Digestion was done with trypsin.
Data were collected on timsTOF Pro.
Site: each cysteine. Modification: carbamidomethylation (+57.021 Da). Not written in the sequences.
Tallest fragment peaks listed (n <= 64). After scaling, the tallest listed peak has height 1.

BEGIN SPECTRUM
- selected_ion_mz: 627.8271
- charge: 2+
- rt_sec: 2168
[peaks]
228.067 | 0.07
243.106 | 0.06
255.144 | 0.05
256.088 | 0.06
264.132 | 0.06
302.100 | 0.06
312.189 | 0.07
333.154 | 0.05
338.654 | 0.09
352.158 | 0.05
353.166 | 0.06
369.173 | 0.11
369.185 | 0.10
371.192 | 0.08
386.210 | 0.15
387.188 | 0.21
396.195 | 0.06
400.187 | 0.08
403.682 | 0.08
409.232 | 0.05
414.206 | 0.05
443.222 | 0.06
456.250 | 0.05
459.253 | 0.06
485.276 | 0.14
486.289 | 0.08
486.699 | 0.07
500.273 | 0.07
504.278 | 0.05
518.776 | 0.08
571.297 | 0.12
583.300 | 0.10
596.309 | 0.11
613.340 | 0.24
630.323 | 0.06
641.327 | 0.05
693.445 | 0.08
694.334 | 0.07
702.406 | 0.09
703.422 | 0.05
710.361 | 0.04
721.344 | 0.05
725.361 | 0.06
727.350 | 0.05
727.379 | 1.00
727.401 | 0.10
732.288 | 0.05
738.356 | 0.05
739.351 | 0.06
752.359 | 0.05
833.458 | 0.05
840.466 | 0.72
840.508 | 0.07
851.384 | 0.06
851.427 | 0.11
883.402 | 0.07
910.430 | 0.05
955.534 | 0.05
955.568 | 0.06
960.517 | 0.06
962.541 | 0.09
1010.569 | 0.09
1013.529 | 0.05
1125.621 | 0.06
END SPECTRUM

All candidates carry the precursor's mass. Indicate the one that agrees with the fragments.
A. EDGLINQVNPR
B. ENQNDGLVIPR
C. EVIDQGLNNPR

A fits best. Number of matched b and y ions: 8 for A, 1 for B and 3 for C.

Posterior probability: 99%
Peak identities: 386.210 y3, 485.276 y4, 613.340 y5, 727.379 y6, 840.466 y7, 1010.569 y9, 1125.621 y10, 302.100 b3, 255.144 y2-NH3, 369.185 y3-NH3, 596.309 y5-NH3, 710.361 y6-NH3, 752.359 b7-H2O, 851.427 b8-H2O, 243.106 int(NQ)